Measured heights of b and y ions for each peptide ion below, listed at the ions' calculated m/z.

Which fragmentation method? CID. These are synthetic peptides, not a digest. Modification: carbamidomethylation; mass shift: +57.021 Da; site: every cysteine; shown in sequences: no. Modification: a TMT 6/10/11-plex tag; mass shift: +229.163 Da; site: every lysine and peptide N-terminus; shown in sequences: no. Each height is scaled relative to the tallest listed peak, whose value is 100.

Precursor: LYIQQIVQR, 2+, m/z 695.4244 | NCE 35
{1047.595, 100} (y8+)
{875.519, 60} (b5+)
{506.318, 56} (b2+)
{884.531, 47} (y7+)
{343.254, 46} (b1+)
{619.402, 46} (b3+)
{988.603, 42} (b6+)
{771.447, 39} (y6+)
{1087.671, 33} (b7+)
{747.460, 26} (b4+)
{1215.730, 21} (b8+)
{643.389, 16} (y5+)
{402.246, 9} (y3+)
{515.330, 9} (y4+)
{303.178, 5} (y2+)
{386.227, 1} (y6++)

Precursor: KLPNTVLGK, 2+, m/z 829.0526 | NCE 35
{957.593, 100} (y7+)
{587.428, 85} (b1+)
{700.512, 74} (b2+)
{1070.677, 51} (y8+)
{546.381, 33} (y3+)
{433.297, 30} (y2+)
{1111.724, 26} (b6+)
{1224.808, 21} (b7+)
{376.276, 16} (y1+)
{797.565, 15} (b3+)
{645.450, 9} (y4+)
{612.908, 8} (b7++)
{1012.656, 8} (b5+)
{1281.829, 8} (b8+)
{911.608, 7} (b4+)
{556.366, 6} (b6++)
{641.418, 5} (b8++)
{746.497, 5} (y5+)
{506.831, 3} (b5++)
{860.540, 3} (y6+)
{456.308, 1} (b4++)
{535.842, 1} (y8++)

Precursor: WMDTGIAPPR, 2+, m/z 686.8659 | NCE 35
{711.415, 100} (y7+)
{662.317, 90} (b3+)
{1004.507, 36} (b7+)
{957.482, 18} (y9+)
{933.470, 17} (b6+)
{416.250, 11} (b1+)
{820.386, 10} (b5+)
{369.224, 9} (y3+)
{826.442, 9} (y8+)
{547.290, 6} (b2+)
{440.262, 5} (y4+)
{610.367, 5} (y6+)
{763.365, 3} (b4+)
{1198.613, 2} (b9+)
{553.346, 1} (y5+)
{1101.560, 1} (b8+)

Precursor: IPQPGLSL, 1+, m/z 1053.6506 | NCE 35
{486.292, 100} (y5+)
{711.404, 99} (y7+)
{568.366, 32} (b3+)
{835.524, 24} (b6+)
{922.556, 18} (b7+)
{343.254, 10} (b1+)
{722.440, 4} (b5+)
{440.307, 2} (b2+)
{665.418, 1} (b4+)

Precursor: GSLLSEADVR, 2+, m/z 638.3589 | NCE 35
{1002.531, 100} (b8+)
{274.187, 65} (y2+)
{816.466, 8} (b6+)
{600.392, 6} (b4+)
{460.251, 4} (y4+)
{487.308, 3} (b3+)
{687.424, 3} (b5+)
{887.504, 3} (b7+)
{1101.599, 3} (b9+)
{676.326, 2} (y6+)
{789.410, 2} (y7+)
{374.224, 1} (b2+)

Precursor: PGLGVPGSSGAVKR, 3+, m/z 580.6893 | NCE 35
{544.325, 100} (y9++)
{653.418, 88} (b5+)
{783.474, 73} (b13++)
{622.370, 68} (y11++)
{554.350, 61} (b4+)
{1087.642, 61} (y9+)
{497.328, 34} (b3+)
{707.422, 26} (y13++)
{678.912, 16} (y12++)
{423.772, 14} (y6++)
{384.244, 13} (b2+)
{380.256, 8} (y5++)
{467.288, 8} (y7++)
{593.859, 8} (y10++)
{807.493, 7} (b7+)
{759.504, 6} (y5+)
{175.119, 5} (y1+)
{846.536, 5} (y6+)
{933.568, 5} (y7+)
{532.377, 4} (y2+)
{990.589, 4} (y8+)
{1243.732, 4} (y11+)
{351.745, 3} (y4++)
{495.798, 3} (y8++)
{702.482, 3} (y4+)
{894.525, 3} (b8+)
{1109.615, 3} (b11+)
{327.223, 2} (b1+)
{631.445, 2} (y3+)
{1038.578, 2} (b10+)
{1186.711, 2} (y10+)
{1208.684, 2} (b12+)
{266.692, 1} (y2++)
{316.226, 1} (y3++)
{981.557, 1} (b9+)
{1356.816, 1} (y12+)
{1413.838, 1} (y13+)

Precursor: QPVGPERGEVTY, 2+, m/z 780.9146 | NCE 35
{1203.600, 100} (y11+)
{358.229, 32} (b1+)
{590.320, 19} (b9++)
{690.378, 19} (b11++)
{1007.479, 13} (y9+)
{554.350, 9} (b3+)
{639.854, 9} (b10++)
{724.362, 8} (y6+)
{837.467, 7} (b6+)
{497.288, 5} (b7++)
{611.371, 5} (b4+)
{950.458, 5} (y8+)
{283.129, 2} (y2+)
{455.282, 2} (b2+)
{1106.548, 2} (y10+)
{1179.632, 2} (b9+)
{1278.700, 2} (b10+)
{525.798, 1} (b8++)
{553.777, 1} (y10++)

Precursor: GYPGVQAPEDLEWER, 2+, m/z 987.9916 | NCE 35
{1525.728, 100} (y13+)
{732.367, 96} (y5+)
{1243.616, 71} (b10+)
{902.493, 49} (b7+)
{1073.490, 49} (y8+)
{450.255, 43} (b2+)
{831.456, 41} (b6+)
{1144.527, 28} (y9+)
{703.398, 22} (b5+)
{490.241, 21} (y3+)
{1485.742, 21} (b12+)
{847.394, 18} (y6+)
{1272.585, 16} (y10+)
{1800.864, 16} (b14+)
{604.329, 12} (b4+)
{1128.589, 12} (b9+)
{763.368, 9} (y13++)
{1428.675, 9} (y12+)
{844.899, 7} (y14++)
{1356.700, 7} (b11+)
{287.192, 6} (b1+)
{1371.654, 6} (y11+)
{619.283, 4} (y4+)
{714.841, 4} (y12++)
{1671.822, 4} (b13+)
{1688.792, 4} (y14+)
{547.308, 3} (b3+)
{976.437, 3} (y7+)
{572.767, 1} (y9++)